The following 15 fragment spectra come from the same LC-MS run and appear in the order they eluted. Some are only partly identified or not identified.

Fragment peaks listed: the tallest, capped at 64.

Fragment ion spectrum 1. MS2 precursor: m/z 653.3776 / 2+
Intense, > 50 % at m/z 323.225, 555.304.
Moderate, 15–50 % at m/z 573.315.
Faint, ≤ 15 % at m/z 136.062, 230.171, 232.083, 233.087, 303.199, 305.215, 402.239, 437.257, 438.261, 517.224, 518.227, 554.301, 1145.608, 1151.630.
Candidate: K(tmtpro)QEAEAAVR [weak, 55%]; else another sequence or form [weak, 45%]
Measured neutral mass: 1304.741 Da
Peak annotations:
305.215 tag ion

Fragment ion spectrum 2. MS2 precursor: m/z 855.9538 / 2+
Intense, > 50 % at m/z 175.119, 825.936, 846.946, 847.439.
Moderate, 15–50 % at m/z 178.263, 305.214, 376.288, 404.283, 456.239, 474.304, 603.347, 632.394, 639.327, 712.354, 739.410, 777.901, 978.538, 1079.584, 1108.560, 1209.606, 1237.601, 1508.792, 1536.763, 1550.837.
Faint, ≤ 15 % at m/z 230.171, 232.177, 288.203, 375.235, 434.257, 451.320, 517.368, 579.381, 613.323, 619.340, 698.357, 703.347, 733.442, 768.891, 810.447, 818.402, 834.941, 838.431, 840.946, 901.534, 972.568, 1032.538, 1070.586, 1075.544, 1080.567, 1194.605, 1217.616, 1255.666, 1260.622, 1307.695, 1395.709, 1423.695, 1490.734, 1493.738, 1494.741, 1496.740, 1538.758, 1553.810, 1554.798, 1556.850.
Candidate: (tmtpro)-EGQPLAGEEVSIR and a sodium ion in place of a proton (+21.982 Da), position not fixed by the fragments [strong, 90%]
Measured neutral mass: 1709.893 Da
Peak annotations:
175.119 y1
288.203 y2
305.214 tag ion
375.235 y3
456.239 b1
474.304 y4
603.347 y5
613.323 a3
846.946 prec-H2O++
847.439 prec-NH3++
1070.586 y10
1080.567 a8
1108.560 b8
1209.606 a9
1237.601 b9
1255.666 y12
1395.709 a11
1423.695 b11

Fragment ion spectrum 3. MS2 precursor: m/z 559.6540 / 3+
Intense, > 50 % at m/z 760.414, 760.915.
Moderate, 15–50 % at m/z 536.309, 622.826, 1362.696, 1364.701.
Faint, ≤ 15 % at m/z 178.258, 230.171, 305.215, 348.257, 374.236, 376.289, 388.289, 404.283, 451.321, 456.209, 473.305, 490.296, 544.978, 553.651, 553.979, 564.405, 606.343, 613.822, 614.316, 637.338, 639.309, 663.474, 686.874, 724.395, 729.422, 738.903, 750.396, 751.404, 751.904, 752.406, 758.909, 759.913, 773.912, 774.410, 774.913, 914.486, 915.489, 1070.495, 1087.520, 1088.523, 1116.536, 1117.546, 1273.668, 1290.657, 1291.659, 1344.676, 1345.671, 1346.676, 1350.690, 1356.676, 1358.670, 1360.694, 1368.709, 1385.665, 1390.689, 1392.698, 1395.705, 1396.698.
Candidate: unassigned
Measured neutral mass: 1675.940 Da

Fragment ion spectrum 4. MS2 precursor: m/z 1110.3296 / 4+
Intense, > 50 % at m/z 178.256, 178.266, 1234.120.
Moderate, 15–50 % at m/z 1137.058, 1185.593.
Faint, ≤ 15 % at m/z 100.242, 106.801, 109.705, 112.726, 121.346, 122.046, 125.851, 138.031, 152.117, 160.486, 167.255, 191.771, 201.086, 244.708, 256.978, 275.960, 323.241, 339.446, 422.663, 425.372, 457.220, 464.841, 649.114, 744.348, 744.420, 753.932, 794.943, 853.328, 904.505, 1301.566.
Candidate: (tmtpro)-K(tmtpro)TQTTTM(ox)ATGPEVPPPWK(tmtpro)QEGYVASSTEAEMR isolated at M+1 [weak, 60%]; else another sequence or form [weak, 40%]
Measured neutral mass: 4437.289 Da (M+1 peak)
Peak annotations:
744.420 b8++
794.943 b9++
1137.058 y17++
1185.593 y18++
1234.120 y19++

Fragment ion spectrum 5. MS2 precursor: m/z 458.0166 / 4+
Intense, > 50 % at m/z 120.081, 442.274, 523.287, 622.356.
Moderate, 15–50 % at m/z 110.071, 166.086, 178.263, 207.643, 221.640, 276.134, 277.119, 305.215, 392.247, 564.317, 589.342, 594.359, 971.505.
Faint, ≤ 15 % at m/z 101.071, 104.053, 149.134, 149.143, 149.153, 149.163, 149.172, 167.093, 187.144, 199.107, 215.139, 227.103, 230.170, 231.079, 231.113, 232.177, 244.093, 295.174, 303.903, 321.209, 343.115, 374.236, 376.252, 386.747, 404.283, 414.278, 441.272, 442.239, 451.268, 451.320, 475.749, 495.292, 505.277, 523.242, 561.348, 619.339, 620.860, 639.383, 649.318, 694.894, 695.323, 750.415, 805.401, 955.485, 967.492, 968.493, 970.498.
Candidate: none found
Measured neutral mass: 1828.037 Da

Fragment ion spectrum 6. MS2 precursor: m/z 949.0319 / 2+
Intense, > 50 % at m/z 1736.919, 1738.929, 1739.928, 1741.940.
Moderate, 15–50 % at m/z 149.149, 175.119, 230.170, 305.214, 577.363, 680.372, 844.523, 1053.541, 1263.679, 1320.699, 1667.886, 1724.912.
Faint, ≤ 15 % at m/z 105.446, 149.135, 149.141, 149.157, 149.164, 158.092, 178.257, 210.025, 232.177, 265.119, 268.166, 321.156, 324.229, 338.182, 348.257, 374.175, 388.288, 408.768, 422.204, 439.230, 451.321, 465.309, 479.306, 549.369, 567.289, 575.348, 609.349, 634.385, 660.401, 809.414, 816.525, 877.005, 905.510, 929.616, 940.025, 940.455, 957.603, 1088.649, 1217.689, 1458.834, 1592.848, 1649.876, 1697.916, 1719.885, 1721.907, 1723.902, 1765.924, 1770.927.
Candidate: SGK(tmtpro)GPILMELQTYR [very strong, 99%]
PTMs: a TMTpro tag on K3 | Mass error: +1.5 ppm | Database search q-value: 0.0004 | Measured neutral mass: 1896.049 Da
Peak annotations:
158.092 y1-NH3
175.119 y1
268.166 GPI internal
305.214 tag ion
321.156 y2-NH3
324.229 PIL internal
338.182 y2
374.175 LME internal
422.204 y3-NH3
439.230 y3
479.306 b7++
549.369 a3
567.289 y4
577.363 b3
609.349 b9++
634.385 b4
680.372 y5
809.414 y6
816.525 a6
844.523 b6
877.005 y12++
905.510 y13++
929.616 a7
940.025 prec-H2O++
940.455 y7
957.603 b7
1053.541 y8
1088.649 b8
1217.689 b9
1263.679 y10
1320.699 y11
1458.834 b11

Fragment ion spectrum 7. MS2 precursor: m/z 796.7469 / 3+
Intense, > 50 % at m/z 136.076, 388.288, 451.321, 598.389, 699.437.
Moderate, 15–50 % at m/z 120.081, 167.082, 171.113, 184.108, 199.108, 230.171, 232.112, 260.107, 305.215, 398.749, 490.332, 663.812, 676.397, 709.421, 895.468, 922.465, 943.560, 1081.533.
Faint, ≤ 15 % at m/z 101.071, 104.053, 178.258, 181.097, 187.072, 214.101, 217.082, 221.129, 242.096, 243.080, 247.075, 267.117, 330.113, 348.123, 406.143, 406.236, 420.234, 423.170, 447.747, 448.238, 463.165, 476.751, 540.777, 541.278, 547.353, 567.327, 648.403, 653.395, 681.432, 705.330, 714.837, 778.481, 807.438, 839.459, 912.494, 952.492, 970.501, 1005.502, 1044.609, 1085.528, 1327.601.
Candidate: QMYGK(tmtpro)GEMDTFPTFK(tmtpro) [very strong, 99%]
PTMs: a TMTpro tag on K5 and a TMTpro tag on K15 | Mass error: +1.6 ppm | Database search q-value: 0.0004 | Measured neutral mass: 2387.219 Da
Peak annotations:
101.071 a1
104.053 Imm-M
120.081 Imm-F
136.076 Imm-Y
171.113 PT-CO internal
181.097 PT-H2O internal
187.072 GE internal
199.108 PT internal
217.082 DT internal
232.112 a2
242.096 b2-H2O
243.080 b2-NH3
247.075 MD internal
260.107 b2
305.215 tag ion
330.113 MDT-H2O internal
348.123 MDT internal
398.749 y4++
406.143 b3-NH3
423.170 b3
447.747 b5-H2O++
448.238 b5-NH3++
451.321 y1
463.165 b4-NH3
476.751 b6-NH3++
490.332 GK(tmtpro) internal
540.777 b7-H2O++
541.278 b7-H2O++ M+1
547.353 GK(tmtpro)G internal
598.389 y2
653.395 YGK(tmtpro) internal
663.812 b9-H2O++
676.397 GK(tmtpro)GE internal
681.432 y3-H2O
699.437 y3
778.481 y4-H2O
895.468 b5-NH3
912.494 b5
943.560 y5
952.492 b6-NH3
1044.609 y6
1081.533 b7-NH3
1327.601 b9-NH3

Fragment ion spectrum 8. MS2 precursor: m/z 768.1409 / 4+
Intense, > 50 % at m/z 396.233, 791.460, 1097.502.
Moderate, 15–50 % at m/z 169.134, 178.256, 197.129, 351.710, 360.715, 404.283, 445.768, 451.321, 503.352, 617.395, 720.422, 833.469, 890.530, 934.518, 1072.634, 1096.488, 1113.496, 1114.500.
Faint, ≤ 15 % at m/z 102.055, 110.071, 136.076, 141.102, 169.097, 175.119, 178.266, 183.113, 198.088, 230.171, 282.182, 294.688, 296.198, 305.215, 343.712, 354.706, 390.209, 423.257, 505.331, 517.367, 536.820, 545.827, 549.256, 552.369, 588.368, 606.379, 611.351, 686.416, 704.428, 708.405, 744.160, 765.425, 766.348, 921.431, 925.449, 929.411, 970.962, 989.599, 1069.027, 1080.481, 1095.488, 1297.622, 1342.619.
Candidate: (tmtpro)-VVNSETPVVVDFHAQW(diox)C(cam)GPC(cam)K(tmtpro) [strong, 85%]; else another sequence or form [very weak, 15%]
PTMs: a TMTpro tag on the N-terminus, dioxidation on W16, carbamidomethylation on C17, carbamidomethylation on C20 and a TMTpro tag on K21 | Mass error: -0.0 ppm | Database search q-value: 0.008 | Measured neutral mass: 3068.534 Da
Peak annotations:
102.055 Imm-E
110.071 Imm-H
296.198 PVV internal
305.215 tag ion
354.706 y3++
404.283 b1
451.321 y1
503.352 b2
611.351 y2
617.395 b3
686.416 b4-H2O
704.428 b4
708.405 y3
765.425 y4
833.469 b5
925.449 y5
934.518 b6
1342.619 y8

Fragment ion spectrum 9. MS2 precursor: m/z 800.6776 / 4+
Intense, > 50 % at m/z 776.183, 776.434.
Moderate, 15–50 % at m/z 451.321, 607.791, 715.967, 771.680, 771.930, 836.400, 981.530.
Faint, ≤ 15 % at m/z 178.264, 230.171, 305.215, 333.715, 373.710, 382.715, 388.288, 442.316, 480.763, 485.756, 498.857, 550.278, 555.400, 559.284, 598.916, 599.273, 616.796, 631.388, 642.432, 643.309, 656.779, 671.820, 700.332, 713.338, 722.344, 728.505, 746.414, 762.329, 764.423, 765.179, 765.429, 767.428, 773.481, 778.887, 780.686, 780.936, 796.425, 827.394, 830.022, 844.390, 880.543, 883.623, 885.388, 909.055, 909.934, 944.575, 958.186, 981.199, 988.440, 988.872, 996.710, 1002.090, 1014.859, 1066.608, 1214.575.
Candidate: (tmtpro)-RTS(ph)DSHEDAGTLDFSSLLK(tmtpro)K(tmtpro) [weak, 40%]; else (tmtpro)-RT(ph)SDSHEDAGTLDFSSLLK(tmtpro)K(tmtpro) [very weak, 35%]; else (tmtpro)-RTSDS(ph)HEDAGTLDFSSLLK(tmtpro)K(tmtpro) [very weak, 20%]
Measured neutral mass: 3198.681 Da
Peak annotations, taking the likeliest candidate:
305.215 tag ion
373.710 b4-H3PO4++
442.316 y2++
451.321 y1
485.756 b6-H3PO4++
498.857 y3++
550.278 b7-H3PO4++
555.400 y4++
598.916 y5++
607.791 b8-H3PO4++
631.388 b3-H3PO4
642.432 y6++
643.309 b9-H3PO4++
656.779 b8++
671.820 b10-H3PO4++
715.967 y7++
722.344 b11-H3PO4++
746.414 b4-H3PO4
762.329 b11-H2O++
773.481 y8++
776.183 prec-H3PO4++++
776.434 prec-H3PO4++++ M+1
778.887 b12-H3PO4++
796.425 prec-NH3++++
830.022 y9++
836.400 b13-H3PO4++
844.390 b4
880.543 y10++
883.623 y2
885.388 b13++
909.055 y11++
909.934 b14-H3PO4++
944.575 y12++
996.710 y3
1002.090 y13++
1066.608 y14++
1214.575 b8-H3PO4

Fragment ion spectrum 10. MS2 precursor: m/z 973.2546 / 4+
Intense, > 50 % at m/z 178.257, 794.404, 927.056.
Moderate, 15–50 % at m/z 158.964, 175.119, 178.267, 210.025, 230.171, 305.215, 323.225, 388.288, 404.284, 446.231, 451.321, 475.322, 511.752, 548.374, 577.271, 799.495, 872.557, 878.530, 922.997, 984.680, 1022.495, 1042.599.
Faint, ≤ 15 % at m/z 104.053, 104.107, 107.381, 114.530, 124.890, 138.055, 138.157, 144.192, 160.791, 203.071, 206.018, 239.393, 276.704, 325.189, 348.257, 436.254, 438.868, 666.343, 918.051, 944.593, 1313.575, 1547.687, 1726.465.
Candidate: (tmtpro)-MTEQPMMC(cam)AYC(cam)VTEPSAGSDVAAIK(tmtpro)TK(tmtpro) isolated at M+1 [strong, 90%]
PTMs: a TMTpro tag on the N-terminus, carbamidomethylation on C8, carbamidomethylation on C11, a TMTpro tag on K25 and a TMTpro tag on K27 | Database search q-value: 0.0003 | Measured neutral mass: 3888.989 Da (M+1 peak)
Peak annotations:
104.053 Imm-M
305.215 tag ion
436.254 b1
451.321 y1
666.343 b3
794.404 b4
799.495 y10++
878.530 y12++
918.051 y13-H2O++
927.056 y13++
984.680 y3
1022.495 b6
1313.575 b8
1547.687 b10

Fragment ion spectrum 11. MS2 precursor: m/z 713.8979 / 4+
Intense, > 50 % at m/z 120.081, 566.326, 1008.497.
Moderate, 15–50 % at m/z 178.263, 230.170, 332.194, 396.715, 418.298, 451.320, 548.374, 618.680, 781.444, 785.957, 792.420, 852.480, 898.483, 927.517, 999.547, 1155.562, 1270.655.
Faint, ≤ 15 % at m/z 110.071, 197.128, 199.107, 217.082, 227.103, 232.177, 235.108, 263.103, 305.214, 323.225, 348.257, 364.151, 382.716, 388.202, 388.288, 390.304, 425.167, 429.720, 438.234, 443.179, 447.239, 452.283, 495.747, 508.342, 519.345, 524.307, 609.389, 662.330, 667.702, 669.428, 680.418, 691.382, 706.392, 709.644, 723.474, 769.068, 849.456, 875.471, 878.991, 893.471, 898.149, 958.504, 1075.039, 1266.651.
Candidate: no peptide assigned
Measured neutral mass: 2851.562 Da

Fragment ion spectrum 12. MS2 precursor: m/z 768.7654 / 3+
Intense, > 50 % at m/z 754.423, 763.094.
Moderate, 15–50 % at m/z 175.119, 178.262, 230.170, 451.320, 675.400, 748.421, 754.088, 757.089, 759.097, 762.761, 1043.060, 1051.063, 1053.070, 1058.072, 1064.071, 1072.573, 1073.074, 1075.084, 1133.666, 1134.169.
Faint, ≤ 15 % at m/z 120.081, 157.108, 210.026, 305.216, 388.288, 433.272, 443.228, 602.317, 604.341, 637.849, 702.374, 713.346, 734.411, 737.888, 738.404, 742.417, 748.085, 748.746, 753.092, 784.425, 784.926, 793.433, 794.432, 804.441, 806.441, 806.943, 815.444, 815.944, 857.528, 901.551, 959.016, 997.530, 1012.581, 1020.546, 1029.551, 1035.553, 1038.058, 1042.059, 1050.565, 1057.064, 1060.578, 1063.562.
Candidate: (tmtpro)-QLEEK(tmtpro)EALISQLTR, carrying a calcium ion in place of two protons (+37.947 Da) at an undetermined site [strong, 90%]
Measured neutral mass: 2303.274 Da
Peak annotations:
157.108 y1-H2O
175.119 y1
305.216 tag ion
433.272 b1
604.341 y5
637.849 b5++
675.400 b3
702.374 b6++
737.888 b7++
762.761 prec-H2O+++
763.094 prec-NH3+++
794.432 b8++
806.441 y11-H2O++
806.943 y11-H2O++ M+1
815.444 y11++
815.944 y11++ M+1
901.551 y8
1012.581 y9-H2O
1057.064 b13-NH3++

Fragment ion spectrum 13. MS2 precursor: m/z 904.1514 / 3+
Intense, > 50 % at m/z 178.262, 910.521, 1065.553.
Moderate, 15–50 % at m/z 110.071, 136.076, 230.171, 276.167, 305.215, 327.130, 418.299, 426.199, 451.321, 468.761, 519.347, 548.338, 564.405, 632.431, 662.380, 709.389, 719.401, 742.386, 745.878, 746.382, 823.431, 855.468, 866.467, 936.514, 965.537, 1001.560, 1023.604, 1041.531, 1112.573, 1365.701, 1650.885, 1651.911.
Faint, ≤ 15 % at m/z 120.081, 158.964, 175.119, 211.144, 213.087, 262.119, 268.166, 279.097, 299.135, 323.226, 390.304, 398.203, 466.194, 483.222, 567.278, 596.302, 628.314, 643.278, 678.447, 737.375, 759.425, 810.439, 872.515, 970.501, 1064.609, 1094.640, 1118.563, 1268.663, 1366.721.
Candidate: (tmtpro)-GM(ox)SLNLEPDNVGVVVFGND(-h2o)K(tmtpro) [strong, 90%]
PTMs: a TMTpro tag on the N-terminus, oxidation on M2, dehydration on D19 and a TMTpro tag on K20 | Mass error: +1.1 ppm | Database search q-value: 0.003 | Measured neutral mass: 2709.432 Da
Peak annotations:
120.081 Imm-F
305.215 tag ion
327.130 PDN internal
426.199 PDNV internal
451.321 y1
483.222 PDNVG internal
548.338 y2
596.302 b3
662.380 y3
709.389 b4
719.401 y4
823.431 b5
866.467 y5
872.515 b6-CH4SO
936.514 b6
965.537 y6
1001.560 b7-CH4SO
1064.609 y7
1065.553 b7

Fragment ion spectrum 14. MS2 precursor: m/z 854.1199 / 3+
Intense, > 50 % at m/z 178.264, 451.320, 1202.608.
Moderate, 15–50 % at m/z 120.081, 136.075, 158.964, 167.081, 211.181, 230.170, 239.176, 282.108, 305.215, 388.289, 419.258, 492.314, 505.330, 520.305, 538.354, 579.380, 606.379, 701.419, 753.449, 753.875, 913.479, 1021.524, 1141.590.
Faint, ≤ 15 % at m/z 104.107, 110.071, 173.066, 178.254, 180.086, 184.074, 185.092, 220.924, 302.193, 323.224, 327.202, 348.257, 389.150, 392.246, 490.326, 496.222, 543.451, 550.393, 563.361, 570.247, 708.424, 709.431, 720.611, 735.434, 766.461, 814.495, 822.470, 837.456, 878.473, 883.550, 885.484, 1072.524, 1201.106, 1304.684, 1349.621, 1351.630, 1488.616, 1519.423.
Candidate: (tmtpro)-SITFC(cam)IDPSLGLN(deam)EEQK(tmtpro) [strong, 85%]; else another sequence or form [very weak, 15%]
PTMs: a TMTpro tag on the N-terminus, carbamidomethylation on C5, deamidation on N13 and a TMTpro tag on K17 | Mass error: -0.3 ppm | Measured neutral mass: 2559.338 Da
Peak annotations:
120.081 Imm-F
305.215 tag ion
389.150 C(cam)ID internal
392.246 b1
451.320 y1
505.330 b2
579.380 y2
606.379 b3
708.424 y3
735.434 b4-H2O
753.449 b4
885.484 a5
913.479 b5
1141.590 b7

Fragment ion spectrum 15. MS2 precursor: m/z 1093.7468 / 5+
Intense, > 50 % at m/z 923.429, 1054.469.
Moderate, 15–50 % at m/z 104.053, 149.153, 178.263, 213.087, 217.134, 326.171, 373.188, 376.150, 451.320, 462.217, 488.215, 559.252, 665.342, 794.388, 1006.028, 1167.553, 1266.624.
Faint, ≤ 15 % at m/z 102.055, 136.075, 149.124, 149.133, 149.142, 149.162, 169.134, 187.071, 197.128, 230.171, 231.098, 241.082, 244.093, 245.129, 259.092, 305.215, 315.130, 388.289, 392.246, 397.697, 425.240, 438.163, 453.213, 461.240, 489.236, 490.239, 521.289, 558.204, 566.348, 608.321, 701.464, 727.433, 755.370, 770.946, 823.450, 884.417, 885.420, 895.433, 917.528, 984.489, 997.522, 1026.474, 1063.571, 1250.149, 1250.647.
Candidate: (tmtpro)-SESGEEMLVPFQDAPVEVEENTELPDYLPEDESPTK(tmtpro)EQDK(tmtpro) isolated at M+2 [strong, 85%]; else another sequence or form [very weak, 15%]
PTMs: a TMTpro tag on the N-terminus, a TMTpro tag on K36 and a TMTpro tag on K40 | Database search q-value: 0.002 | Measured neutral mass: 5463.698 Da (M+2 peak)
Peak annotations:
102.055 Imm-E
104.053 Imm-M
136.075 Imm-Y
169.134 VP-CO internal
187.071 GE internal
197.128 VP internal
213.087 PD internal
217.134 PF-CO internal
231.098 TE internal
241.082 EE-H2O internal
244.093 QD internal
245.129 PF internal
259.092 EE internal
305.215 tag ion
315.130 QDA internal
326.171 PVE internal
373.188 PFQ internal
376.150 PDY internal
392.246 b1
425.240 PVEV internal
451.320 y1
488.215 PFQD internal
489.236 LPDY internal
521.289 b2
558.204 PEDES internal
559.252 PFQDA internal
566.348 y2
608.321 b3
665.342 b4
727.433 y7++
770.946 y8++
794.388 b5
823.450 y4
895.433 a6
923.429 b6
997.522 y12-NH3++
1006.028 y12++
1026.474 a7
1054.469 b7
1167.553 b8
1250.149 y16++
1250.647 y16++ M+1
1266.624 b9

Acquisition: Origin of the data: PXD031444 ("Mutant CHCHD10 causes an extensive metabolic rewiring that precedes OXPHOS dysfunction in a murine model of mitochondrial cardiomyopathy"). Source organism: Mus musculus. Recorded for this sample: material: heart. The proteins were cleaved with trypsin. For these measurements the instrument was Orbitrap Fusion Lumos and fragmentation was done by HCD.